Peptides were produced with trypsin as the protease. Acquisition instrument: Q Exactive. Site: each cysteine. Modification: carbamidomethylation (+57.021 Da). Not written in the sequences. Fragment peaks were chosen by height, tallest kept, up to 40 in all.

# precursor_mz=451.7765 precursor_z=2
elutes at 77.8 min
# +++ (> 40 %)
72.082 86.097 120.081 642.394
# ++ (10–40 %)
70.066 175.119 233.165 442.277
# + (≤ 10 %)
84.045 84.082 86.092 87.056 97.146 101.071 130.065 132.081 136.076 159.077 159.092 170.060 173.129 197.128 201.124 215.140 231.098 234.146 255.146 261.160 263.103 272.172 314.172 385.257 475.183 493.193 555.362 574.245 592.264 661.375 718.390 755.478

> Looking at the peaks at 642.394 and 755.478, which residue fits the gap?
The step is 113.084; leucine or isoleucine (L/I) has residue mass 113.084 and matches it.

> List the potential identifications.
{"FLSLGPLR": 0.95}

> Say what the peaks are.
Imm-P 70.07 | Imm-L/I 86.10 | Imm-F 120.08 | internal-LS-CO 173.13 | y1 175.12 | internal-LS 201.12 | a2 233.17 | b2 261.16 | y3 385.26 | y4 442.28 | y5 555.36 | y6 642.39 | y7 755.48